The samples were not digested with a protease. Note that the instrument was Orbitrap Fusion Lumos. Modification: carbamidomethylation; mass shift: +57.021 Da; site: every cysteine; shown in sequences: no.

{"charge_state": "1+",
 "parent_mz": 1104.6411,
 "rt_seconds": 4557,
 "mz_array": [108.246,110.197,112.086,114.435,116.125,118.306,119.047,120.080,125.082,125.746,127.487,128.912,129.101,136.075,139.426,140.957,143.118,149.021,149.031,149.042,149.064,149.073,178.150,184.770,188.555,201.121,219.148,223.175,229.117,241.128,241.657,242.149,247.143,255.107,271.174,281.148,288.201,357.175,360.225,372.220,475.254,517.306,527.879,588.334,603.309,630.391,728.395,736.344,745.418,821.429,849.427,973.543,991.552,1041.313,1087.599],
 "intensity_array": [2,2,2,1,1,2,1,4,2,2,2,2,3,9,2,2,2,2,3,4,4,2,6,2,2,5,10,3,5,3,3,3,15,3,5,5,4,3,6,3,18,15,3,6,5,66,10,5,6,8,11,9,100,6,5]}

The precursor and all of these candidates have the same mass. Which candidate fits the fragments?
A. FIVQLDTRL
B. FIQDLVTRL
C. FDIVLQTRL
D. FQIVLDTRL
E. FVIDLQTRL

Answer: E (FVIDLQTRL).

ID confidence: firm
Fragment assignments: 288.201 (y_2), 517.306 (y_4), 630.391 (y_5), 745.418 (y_6), 247.143 (b_2), 360.225 (b_3), 475.254 (b_4), 588.334 (b_5), 973.543 (b_8), 728.395 (y_6-NH3), 219.148 (a_2), 1087.599 (parent-NH3), 201.121 (int(ID-CO)), 229.117 (int(ID)), 242.149 (int(LQ)), 357.175 (int(DLQ)), 112.086 (imm R-NH3), 120.080 (imm F)